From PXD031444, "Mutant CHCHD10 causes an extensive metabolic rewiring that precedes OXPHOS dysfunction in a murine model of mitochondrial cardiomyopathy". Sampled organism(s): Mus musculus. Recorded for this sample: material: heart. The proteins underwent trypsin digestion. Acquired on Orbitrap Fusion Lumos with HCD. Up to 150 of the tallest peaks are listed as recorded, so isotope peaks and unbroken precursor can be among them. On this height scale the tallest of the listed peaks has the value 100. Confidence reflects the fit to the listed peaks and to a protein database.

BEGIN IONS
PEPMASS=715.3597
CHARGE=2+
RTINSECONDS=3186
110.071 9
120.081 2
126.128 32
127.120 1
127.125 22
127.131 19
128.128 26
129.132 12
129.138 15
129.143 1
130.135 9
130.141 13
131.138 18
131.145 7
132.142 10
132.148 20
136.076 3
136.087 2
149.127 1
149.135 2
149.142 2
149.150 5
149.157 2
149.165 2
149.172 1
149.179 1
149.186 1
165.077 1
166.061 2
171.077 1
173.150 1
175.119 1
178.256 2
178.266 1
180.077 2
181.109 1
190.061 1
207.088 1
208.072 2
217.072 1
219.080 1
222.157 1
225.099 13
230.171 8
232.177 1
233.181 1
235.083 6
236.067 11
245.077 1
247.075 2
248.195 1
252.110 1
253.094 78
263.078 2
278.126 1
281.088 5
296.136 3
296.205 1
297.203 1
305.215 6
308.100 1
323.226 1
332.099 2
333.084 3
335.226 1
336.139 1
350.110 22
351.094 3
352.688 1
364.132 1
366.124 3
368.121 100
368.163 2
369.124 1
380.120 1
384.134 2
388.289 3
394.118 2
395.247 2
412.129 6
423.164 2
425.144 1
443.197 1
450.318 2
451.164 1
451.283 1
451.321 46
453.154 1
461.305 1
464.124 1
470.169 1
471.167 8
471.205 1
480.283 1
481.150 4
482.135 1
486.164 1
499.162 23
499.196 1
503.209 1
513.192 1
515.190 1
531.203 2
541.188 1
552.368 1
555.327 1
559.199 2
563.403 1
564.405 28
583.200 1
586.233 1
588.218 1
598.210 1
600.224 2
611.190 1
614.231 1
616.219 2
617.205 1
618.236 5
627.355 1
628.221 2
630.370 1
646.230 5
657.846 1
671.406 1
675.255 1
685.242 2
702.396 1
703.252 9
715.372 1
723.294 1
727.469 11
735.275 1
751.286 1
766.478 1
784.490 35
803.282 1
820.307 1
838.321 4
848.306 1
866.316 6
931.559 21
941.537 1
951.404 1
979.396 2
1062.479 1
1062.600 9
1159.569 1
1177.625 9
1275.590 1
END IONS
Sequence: DHDMFGYIK[TMTpro] [high]
Precursor mass error: +1.1 ppm
Explained intensity: 82%
Bond coverage: 8 of 8
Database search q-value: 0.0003
From protein: NADH dehydrogenase [ubiquinone] 1 subunit C2 (Ndufc2, Q9CQ54)
Protein positions: 87-95
Species: Mus musculus
Stretches of unproven order: none
Annotation:
451.321,y1 +K[TMTpro]
564.405,y2 +I
727.469,y3 +Y
784.490,y4 +G
931.559,y5 +F
1062.600,y6 +M
1177.625,y7 +D
657.846,y8^2 +H
253.094,b2 +DH
368.121,b3 +D
499.162,b4 +M
646.230,b5 +F
703.252,b6 +G
866.316,b7 +Y
979.396,b8 +I
766.478,y4-H2O
235.083,b2-H2O
350.110,b3-H2O
481.150,b4-H2O
628.221,b5-H2O
685.242,b6-H2O
848.306,b7-H2O
225.099,a2
471.167,a4
618.236,a5
675.255,a6
838.321,a7
951.404,a8
219.080,internal DM-CO
247.075,internal DM
336.139,internal MFG
368.163,internal FGY
384.134,internal HDM
451.164,internal DMFG
531.203,internal HDMF
110.071,imm(H)
120.081,imm(F)
136.076,imm(Y)
305.215,cleaved tag
126.128,reporter
127.120,reporter
127.125,reporter
127.131,reporter
128.128,reporter
129.132,reporter
129.138,reporter
129.143,reporter
130.135,reporter
130.141,reporter
131.138,reporter
131.145,reporter
132.142,reporter
132.148,reporter
369.124,b3 isotope